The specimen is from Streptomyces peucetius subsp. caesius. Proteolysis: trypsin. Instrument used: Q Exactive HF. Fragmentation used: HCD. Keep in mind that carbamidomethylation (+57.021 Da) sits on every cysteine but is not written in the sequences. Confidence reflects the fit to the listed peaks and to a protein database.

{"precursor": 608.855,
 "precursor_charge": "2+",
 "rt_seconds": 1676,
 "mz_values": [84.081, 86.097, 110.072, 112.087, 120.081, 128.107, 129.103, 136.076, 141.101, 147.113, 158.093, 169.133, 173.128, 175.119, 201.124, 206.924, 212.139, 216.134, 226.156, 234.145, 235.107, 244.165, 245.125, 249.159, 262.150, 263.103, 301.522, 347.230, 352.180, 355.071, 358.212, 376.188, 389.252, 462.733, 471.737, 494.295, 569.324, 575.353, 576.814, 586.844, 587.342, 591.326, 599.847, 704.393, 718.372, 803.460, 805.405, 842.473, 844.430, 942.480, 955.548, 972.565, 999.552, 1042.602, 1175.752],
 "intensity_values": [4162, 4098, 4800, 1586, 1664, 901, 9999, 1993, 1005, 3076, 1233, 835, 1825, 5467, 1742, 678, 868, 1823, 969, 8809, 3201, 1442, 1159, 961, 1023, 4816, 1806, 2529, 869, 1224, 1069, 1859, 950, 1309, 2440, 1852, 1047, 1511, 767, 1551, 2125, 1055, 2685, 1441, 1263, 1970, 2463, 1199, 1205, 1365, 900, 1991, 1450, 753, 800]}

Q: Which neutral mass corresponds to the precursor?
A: M = (m/z − 1.00728) × 2 = 1215.695 Da.

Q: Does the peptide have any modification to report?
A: The answer is no.

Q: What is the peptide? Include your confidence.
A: VTGRVETVLSR, high

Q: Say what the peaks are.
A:
86.097,immonium L/I
112.087,immonium R-NH3
158.093,y1-NH3
173.128,a2
175.119,y1
201.124,b2
245.125,y2-NH3
262.150,y2
358.212,y3-NH3
575.353,y5
599.847,parent-H2O²⁺
704.393,y6
803.460,y7
842.473,b8
955.548,b9
999.552,y9-NH3
1042.602,b10

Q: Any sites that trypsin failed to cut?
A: The peptide has 1, after R4.